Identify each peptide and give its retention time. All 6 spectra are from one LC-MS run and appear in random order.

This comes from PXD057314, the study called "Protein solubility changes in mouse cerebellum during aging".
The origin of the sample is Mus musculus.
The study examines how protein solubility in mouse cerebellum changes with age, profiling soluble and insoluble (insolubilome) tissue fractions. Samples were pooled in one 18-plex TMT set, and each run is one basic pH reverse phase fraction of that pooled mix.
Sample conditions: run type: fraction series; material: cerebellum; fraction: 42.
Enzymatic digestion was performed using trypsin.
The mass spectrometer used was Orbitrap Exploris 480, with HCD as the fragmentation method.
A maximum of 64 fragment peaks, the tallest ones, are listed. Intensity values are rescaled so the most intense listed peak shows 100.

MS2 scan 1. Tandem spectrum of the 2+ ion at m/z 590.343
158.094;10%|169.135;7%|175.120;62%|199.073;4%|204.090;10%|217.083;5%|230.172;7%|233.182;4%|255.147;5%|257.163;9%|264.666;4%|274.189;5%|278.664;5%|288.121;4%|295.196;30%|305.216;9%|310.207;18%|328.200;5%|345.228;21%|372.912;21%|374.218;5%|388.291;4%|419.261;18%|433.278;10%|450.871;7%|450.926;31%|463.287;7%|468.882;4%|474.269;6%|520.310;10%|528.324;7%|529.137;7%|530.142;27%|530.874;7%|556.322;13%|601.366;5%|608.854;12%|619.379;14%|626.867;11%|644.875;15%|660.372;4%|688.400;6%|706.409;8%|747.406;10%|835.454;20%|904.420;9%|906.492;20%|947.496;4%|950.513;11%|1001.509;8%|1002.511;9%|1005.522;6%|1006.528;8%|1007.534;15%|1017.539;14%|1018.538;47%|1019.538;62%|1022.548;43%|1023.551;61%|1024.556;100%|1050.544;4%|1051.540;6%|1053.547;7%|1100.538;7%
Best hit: (+304.21)-QSVSEAVR, probability 99%
Annotated peaks:
158.094;10% y1-NH3+|169.135;7% unassigned|175.120;62% y1+|199.073;4% unassigned|204.090;10% unassigned|217.083;5% unassigned|230.172;7% unassigned|233.182;4% unassigned|255.147;5% unassigned|257.163;9% y2-NH3+|264.666;4% unassigned|274.189;5% y2+|278.664;5% unassigned|288.121;4% SEA internal|295.196;30% unassigned|305.216;9% whole tag|310.207;18% unassigned|328.200;5% y3-NH3+|345.228;21% y3+|372.912;21% unassigned|374.218;5% unassigned|388.291;4% unassigned|419.261;18% unassigned|433.278;10% b1+|450.871;7% unassigned|450.926;31% unassigned|463.287;7% unassigned|468.882;4% unassigned|474.269;6% y4+|520.310;10% b2+|528.324;7% unassigned|529.137;7% unassigned|530.142;27% unassigned|530.874;7% unassigned|556.322;13% unassigned|601.366;5% b3-H2O+|608.854;12% unassigned|619.379;14% b3+|626.867;11% unassigned|644.875;15% unassigned|660.372;4% y6+|688.400;6% b4-H2O+|706.409;8% b4+|747.406;10% y7+|835.454;20% b5+|904.420;9% unassigned|906.492;20% b6+|947.496;4% unassigned|950.513;11% unassigned|1001.509;8% unassigned|1002.511;9% unassigned|1005.522;6% unassigned|1006.528;8% unassigned|1007.534;15% unassigned|1017.539;14% unassigned|1018.538;47% unassigned|1019.538;62% unassigned|1022.548;43% unassigned|1023.551;61% unassigned|1024.556;100% unassigned|1050.544;4% unassigned|1051.540;6% unassigned|1053.547;7% unassigned|1100.538;7% unassigned
RT: 25.8 min

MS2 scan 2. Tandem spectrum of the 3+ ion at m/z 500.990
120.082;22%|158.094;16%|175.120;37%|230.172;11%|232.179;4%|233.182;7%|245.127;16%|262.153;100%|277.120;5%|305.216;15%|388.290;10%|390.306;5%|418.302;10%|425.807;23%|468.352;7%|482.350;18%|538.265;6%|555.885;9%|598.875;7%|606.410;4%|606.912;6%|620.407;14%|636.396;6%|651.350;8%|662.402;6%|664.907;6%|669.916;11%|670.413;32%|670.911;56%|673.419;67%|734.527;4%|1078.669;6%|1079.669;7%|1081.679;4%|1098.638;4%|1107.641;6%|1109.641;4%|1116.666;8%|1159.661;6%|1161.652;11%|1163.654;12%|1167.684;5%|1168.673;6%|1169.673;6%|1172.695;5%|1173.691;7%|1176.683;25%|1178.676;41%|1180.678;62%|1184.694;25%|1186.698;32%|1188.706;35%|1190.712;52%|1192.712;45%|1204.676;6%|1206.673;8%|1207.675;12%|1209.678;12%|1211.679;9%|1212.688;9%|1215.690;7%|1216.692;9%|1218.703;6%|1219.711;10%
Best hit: (+304.21)-LK(+304.21)LFESR, probability 99%
Annotated peaks:
120.082;22% immonium F|158.094;16% y1-NH3+|175.120;37% y1+|230.172;11% unassigned|232.179;4% unassigned|233.182;7% unassigned|245.127;16% y2-NH3+|262.153;100% y2+|277.120;5% unassigned|305.216;15% whole tag|388.290;10% unassigned|390.306;5% a1+|418.302;10% b1+|425.807;23% b2++|468.352;7% unassigned|482.350;18% b3++|538.265;6% y4+|555.885;9% b4++|598.875;7% unassigned|606.410;4% unassigned|606.912;6% unassigned|620.407;14% b5++|636.396;6% unassigned|651.350;8% y5+|662.402;6% unassigned|664.907;6% unassigned|669.916;11% unassigned|670.413;32% unassigned|670.911;56% unassigned|673.419;67% unassigned|734.527;4% unassigned|1078.669;6% unassigned|1079.669;7% unassigned|1081.679;4% unassigned|1098.638;4% unassigned|1107.641;6% unassigned|1109.641;4% unassigned|1116.666;8% unassigned|1159.661;6% unassigned|1161.652;11% unassigned|1163.654;12% unassigned|1167.684;5% unassigned|1168.673;6% unassigned|1169.673;6% unassigned|1172.695;5% unassigned|1173.691;7% unassigned|1176.683;25% unassigned|1178.676;41% unassigned|1180.678;62% unassigned|1184.694;25% unassigned|1186.698;32% unassigned|1188.706;35% unassigned|1190.712;52% unassigned|1192.712;45% unassigned|1204.676;6% unassigned|1206.673;8% unassigned|1207.675;12% unassigned|1209.678;12% unassigned|1211.679;9% unassigned|1212.688;9% unassigned|1215.690;7% unassigned|1216.692;9% unassigned|1218.703;6% unassigned|1219.711;10% unassigned
RT: 87.5 min

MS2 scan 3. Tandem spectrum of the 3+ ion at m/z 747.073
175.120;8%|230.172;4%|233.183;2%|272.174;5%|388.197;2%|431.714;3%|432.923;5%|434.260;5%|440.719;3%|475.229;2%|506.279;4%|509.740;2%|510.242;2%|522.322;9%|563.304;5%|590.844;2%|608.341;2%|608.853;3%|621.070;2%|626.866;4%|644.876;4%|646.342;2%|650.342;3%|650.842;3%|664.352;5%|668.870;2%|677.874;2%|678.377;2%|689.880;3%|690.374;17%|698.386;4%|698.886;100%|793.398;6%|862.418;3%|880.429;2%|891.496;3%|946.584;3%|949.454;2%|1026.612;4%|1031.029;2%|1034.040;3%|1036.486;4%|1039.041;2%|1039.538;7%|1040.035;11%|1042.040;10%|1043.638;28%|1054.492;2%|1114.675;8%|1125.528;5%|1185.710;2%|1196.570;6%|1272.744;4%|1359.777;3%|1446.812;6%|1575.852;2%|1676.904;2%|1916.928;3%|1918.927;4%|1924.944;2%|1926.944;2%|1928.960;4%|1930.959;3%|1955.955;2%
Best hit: (+304.21)-EETESSSAAPGANK(+304.21)PR, probability 99%
Annotated peaks:
175.120;8% y1+|230.172;4% unassigned|233.183;2% unassigned|272.174;5% y2+|388.197;2% unassigned|431.714;3% unassigned|432.923;5% unassigned|434.260;5% b1+|440.719;3% unassigned|475.229;2% unassigned|506.279;4% unassigned|509.740;2% unassigned|510.242;2% unassigned|522.322;9% y7++|563.304;5% b2+|590.844;2% unassigned|608.341;2% unassigned|608.853;3% unassigned|621.070;2% unassigned|626.866;4% unassigned|644.876;4% unassigned|646.342;2% b3-H2O+|650.342;3% unassigned|650.842;3% unassigned|664.352;5% b3+|668.870;2% unassigned|677.874;2% unassigned|678.377;2% unassigned|689.880;3% unassigned|690.374;17% unassigned|698.386;4% unassigned|698.886;100% unassigned|793.398;6% b4+|862.418;3% b5-H2O+|880.429;2% b5+|891.496;3% unassigned|946.584;3% y6+|949.454;2% b6-H2O+|1026.612;4% y7-NH3+|1031.029;2% unassigned|1034.040;3% unassigned|1036.486;4% b7-H2O+|1039.041;2% unassigned|1039.538;7% unassigned|1040.035;11% unassigned|1042.040;10% unassigned|1043.638;28% y7+|1054.492;2% b7+|1114.675;8% y8+|1125.528;5% b8+|1185.710;2% y9+|1196.570;6% b9+|1272.744;4% y10+|1359.777;3% y11+|1446.812;6% y12+|1575.852;2% y13+|1676.904;2% y14+|1916.928;3% unassigned|1918.927;4% unassigned|1924.944;2% unassigned|1926.944;2% unassigned|1928.960;4% unassigned|1930.959;3% unassigned|1955.955;2% unassigned
RT: 32.0 min

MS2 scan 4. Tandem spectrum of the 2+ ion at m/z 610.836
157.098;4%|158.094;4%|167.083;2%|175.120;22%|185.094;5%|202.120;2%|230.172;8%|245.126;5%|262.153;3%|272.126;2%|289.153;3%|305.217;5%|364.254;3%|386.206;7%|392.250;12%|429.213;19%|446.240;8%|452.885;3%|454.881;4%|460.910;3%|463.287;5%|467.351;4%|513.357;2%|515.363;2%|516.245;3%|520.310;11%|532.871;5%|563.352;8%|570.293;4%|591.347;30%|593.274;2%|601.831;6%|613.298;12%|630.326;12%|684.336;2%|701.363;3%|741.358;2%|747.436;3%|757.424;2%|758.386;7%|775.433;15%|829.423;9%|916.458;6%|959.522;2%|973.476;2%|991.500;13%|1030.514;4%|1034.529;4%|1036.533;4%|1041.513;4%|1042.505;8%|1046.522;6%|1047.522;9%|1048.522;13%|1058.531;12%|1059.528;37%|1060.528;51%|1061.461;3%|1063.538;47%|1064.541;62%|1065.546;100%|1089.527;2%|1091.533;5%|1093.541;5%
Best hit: (+304.21)-SAGAPSPSSR, probability 99%
Annotated peaks:
157.098;4% unassigned|158.094;4% y1-NH3+|167.083;2% unassigned|175.120;22% y1+|185.094;5% unassigned|202.120;2% unassigned|230.172;8% unassigned|245.126;5% y2-NH3+|262.153;3% y2+|272.126;2% SPS internal|289.153;3% unassigned|305.217;5% whole tag|364.254;3% a1+|386.206;7% unassigned|392.250;12% b1+|429.213;19% y4-NH3+|446.240;8% y4+|452.885;3% unassigned|454.881;4% unassigned|460.910;3% unassigned|463.287;5% b2+|467.351;4% unassigned|513.357;2% unassigned|515.363;2% unassigned|516.245;3% y5-NH3+|520.310;11% b3+|532.871;5% unassigned|563.352;8% a4+|570.293;4% unassigned|591.347;30% b4+|593.274;2% unassigned|601.831;6% prec-H2O++|613.298;12% y6-NH3+|630.326;12% y6+|684.336;2% y7-NH3+|701.363;3% y7+|741.358;2% y8-NH3+|747.436;3% a6+|757.424;2% b6-H2O+|758.386;7% y8+|775.433;15% b6+|829.423;9% y9+|916.458;6% unassigned|959.522;2% b8+|973.476;2% unassigned|991.500;13% unassigned|1030.514;4% unassigned|1034.529;4% unassigned|1036.533;4% unassigned|1041.513;4% unassigned|1042.505;8% unassigned|1046.522;6% unassigned|1047.522;9% unassigned|1048.522;13% unassigned|1058.531;12% unassigned|1059.528;37% unassigned|1060.528;51% unassigned|1061.461;3% unassigned|1063.538;47% unassigned|1064.541;62% unassigned|1065.546;100% unassigned|1089.527;2% unassigned|1091.533;5% unassigned|1093.541;5% unassigned
RT: 14.3 min

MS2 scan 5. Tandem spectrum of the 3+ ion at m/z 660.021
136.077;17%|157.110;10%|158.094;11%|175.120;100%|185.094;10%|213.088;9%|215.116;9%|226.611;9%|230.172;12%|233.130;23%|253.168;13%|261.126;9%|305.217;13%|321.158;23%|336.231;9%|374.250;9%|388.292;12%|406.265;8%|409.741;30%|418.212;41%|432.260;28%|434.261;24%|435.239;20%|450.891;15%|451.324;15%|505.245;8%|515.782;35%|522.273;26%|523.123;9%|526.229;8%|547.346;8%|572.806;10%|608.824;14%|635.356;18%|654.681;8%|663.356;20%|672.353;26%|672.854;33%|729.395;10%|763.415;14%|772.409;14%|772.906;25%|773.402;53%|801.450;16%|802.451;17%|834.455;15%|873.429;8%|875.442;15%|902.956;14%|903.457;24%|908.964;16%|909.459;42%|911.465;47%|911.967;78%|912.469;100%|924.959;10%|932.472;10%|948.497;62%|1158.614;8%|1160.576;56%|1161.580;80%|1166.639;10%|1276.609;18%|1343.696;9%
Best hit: (+304.21)-ELRDPDNAQISPYR, probability 99%
Annotated peaks:
136.077;17% immonium Y|157.110;10% y1-H2O+|158.094;11% y1-NH3+|175.120;100% y1+|185.094;10% SP internal|213.088;9% DP internal|215.116;9% unassigned|226.611;9% unassigned|230.172;12% unassigned|233.130;23% PY-CO internal|253.168;13% unassigned|261.126;9% PY internal|305.217;13% whole tag|321.158;23% y2-NH3+|336.231;9% unassigned|374.250;9% unassigned|388.292;12% unassigned|406.265;8% a1+|409.741;30% b4++|418.212;41% y3-NH3+|432.260;28% unassigned|434.261;24% b1+|435.239;20% y3+|450.891;15% unassigned|451.324;15% unassigned|505.245;8% y4-NH3+|515.782;35% b6++|522.273;26% y4+|523.123;9% unassigned|526.229;8% PDNAQ internal|547.346;8% b2+|572.806;10% b7++|608.824;14% unassigned|635.356;18% y5+|654.681;8% unassigned|663.356;20% unassigned|672.353;26% b9++|672.854;33% b9++ isotope|729.395;10% unassigned|763.415;14% y6+|772.409;14% b11++|772.906;25% y13++|773.402;53% unassigned|801.450;16% b4-NH3+|802.451;17% b4-NH3+ isotope|834.455;15% y7+|873.429;8% unassigned|875.442;15% unassigned|902.956;14% unassigned|903.457;24% unassigned|908.964;16% unassigned|909.459;42% unassigned|911.465;47% unassigned|911.967;78% unassigned|912.469;100% unassigned|924.959;10% unassigned|932.472;10% unassigned|948.497;62% y8+|1158.614;8% unassigned|1160.576;56% y10+|1161.580;80% y10+ isotope|1166.639;10% unassigned|1276.609;18% unassigned|1343.696;9% b9+
RT: 60.1 min

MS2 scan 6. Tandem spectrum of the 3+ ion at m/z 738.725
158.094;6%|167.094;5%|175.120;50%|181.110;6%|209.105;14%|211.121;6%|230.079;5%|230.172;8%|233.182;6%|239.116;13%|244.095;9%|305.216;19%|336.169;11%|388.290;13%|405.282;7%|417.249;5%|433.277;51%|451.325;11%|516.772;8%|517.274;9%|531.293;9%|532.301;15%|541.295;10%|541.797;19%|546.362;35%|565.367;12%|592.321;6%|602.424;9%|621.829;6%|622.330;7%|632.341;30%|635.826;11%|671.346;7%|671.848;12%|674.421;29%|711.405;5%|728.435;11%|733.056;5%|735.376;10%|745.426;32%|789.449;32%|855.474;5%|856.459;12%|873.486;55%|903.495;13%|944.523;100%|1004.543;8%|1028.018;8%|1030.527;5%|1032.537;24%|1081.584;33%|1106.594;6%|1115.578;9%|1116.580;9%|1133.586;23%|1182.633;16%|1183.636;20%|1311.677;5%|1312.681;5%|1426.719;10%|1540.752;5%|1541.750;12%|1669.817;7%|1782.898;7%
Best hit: (+304.21)-QLQDNETHAQLTNLER, probability 99%
Annotated peaks:
158.094;6% y1-NH3+|167.094;5% unassigned|175.120;50% y1+|181.110;6% HA-CO internal|209.105;14% HA internal|211.121;6% TH-CO internal|230.079;5% DN internal|230.172;8% unassigned|233.182;6% unassigned|239.116;13% TH internal|244.095;9% QD internal|305.216;19% whole tag|336.169;11% unassigned|388.290;13% unassigned|405.282;7% a1+|417.249;5% y3+|433.277;51% b1+|451.325;11% unassigned|516.772;8% unassigned|517.274;9% unassigned|531.293;9% y4+|532.301;15% unassigned|541.295;10% y9++|541.797;19% unassigned|546.362;35% b2+|565.367;12% unassigned|592.321;6% unassigned|602.424;9% unassigned|621.829;6% unassigned|622.330;7% unassigned|632.341;30% y5+|635.826;11% b8++|671.346;7% b9++|671.848;12% unassigned|674.421;29% b3+|711.405;5% unassigned|728.435;11% unassigned|733.056;5% prec-NH3+++|735.376;10% b10++|745.426;32% y6+|789.449;32% b4+|855.474;5% y7-H2O+|856.459;12% y7-NH3+|873.486;55% y7+|903.495;13% b5+|944.523;100% y8+|1004.543;8% a6+|1028.018;8% unassigned|1030.527;5% unassigned|1032.537;24% b6+|1081.584;33% y9+|1106.594;6% unassigned|1115.578;9% b7-H2O+|1116.580;9% b7-H2O+ isotope|1133.586;23% b7+|1182.633;16% y10+|1183.636;20% y10+ isotope|1311.677;5% y11+|1312.681;5% y11+ isotope|1426.719;10% unassigned|1540.752;5% y13+|1541.750;12% unassigned|1669.817;7% unassigned|1782.898;7% unassigned
RT: 61.4 min